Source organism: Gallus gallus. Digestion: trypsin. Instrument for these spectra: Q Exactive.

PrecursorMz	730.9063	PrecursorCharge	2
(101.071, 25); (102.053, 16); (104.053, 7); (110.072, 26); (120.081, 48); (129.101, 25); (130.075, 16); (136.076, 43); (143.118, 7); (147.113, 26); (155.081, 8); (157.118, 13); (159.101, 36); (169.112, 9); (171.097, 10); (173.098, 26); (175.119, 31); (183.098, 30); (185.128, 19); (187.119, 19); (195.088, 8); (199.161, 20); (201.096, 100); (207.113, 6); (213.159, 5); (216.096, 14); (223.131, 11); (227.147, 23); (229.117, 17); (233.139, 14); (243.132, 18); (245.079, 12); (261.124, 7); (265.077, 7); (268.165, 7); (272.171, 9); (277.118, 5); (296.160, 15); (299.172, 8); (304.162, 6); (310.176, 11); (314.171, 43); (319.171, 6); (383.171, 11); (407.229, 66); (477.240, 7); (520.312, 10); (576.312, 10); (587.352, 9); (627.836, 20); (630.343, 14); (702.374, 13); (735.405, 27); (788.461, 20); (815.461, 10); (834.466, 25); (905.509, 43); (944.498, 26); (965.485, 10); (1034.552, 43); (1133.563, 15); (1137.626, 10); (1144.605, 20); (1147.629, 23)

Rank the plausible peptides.
* EALLEAVTNLPYK: 99%

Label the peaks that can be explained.
- a(1), 102.053
- y(1)-H2O, 129.101
- Imm-Y, 136.076
- y(1), 147.113
- b(3)-H2O, 296.160
- y(2), 310.176
- b(3), 314.171
- y(3), 407.229
- y(4), 520.312
- y(6), 735.405
- y(7), 834.466
- y(8), 905.509
- y(9), 1034.552
- y(10), 1147.629
Probably co-isolated: SVQSLEIDLDALR [z=2] - y(1) 175.119, y(5) 587.352, y(6) 702.374, y(7) 815.461, y(8) 944.498